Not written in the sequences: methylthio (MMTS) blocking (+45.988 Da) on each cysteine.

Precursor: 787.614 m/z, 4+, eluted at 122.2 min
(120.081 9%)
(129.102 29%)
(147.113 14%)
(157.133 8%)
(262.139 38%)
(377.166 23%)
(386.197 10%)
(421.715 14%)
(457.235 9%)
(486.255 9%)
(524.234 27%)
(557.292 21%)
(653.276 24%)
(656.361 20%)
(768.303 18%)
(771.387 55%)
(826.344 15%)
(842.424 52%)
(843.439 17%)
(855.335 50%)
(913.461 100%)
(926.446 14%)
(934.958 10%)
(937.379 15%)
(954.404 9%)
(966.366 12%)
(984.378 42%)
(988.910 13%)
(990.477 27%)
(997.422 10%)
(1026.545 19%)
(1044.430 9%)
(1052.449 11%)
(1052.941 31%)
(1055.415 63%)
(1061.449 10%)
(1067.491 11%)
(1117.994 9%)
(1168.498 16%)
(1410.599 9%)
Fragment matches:
147.113 → y1
262.139 → y2
377.166 → y3
524.234 → y4
653.276 → y5
768.303 → y6
855.335 → y7
984.378 → y8
1055.415 → y9
1168.498 → y10
1410.599 → y12
997.422 → y16++
1061.449 → y17++
1117.994 → y18++
486.255 → b4
557.292 → b5
656.361 → b6
771.387 → b7
386.197 → b7++
842.424 → b8
421.715 → b8++
913.461 → b9
457.235 → b9++
1026.545 → b10
926.446 → b16++
990.477 → b17++
129.102 → y1-H2O
966.366 → y8-H2O
988.910 → y16-NH3++
1052.449 → y17-H2O++
1052.941 → y17-NH3++
120.081 → imm(F)
Peptide call: KIEDAVDAAIQW[+31.9898]LDHNQLAESDEFDDK
P(correct): 0.85
Next best: another sequence or form (0.15)
Monoisotopic mass: 3146.4316 Da
Matched intensity: 89%
Bond coverage: 20 of 26
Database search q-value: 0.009
Protein match: Uncharacterized protein (AXG93_3506s1130, A0A176VKF2)
Stretches of unproven order: K1-D4, W12-H15

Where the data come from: Material from Marchantia polymorpha was analysed. The protein sample was treated with trypsin for digestion. Instrument used: Orbitrap Exploris 480. Fragmentation used: HCD.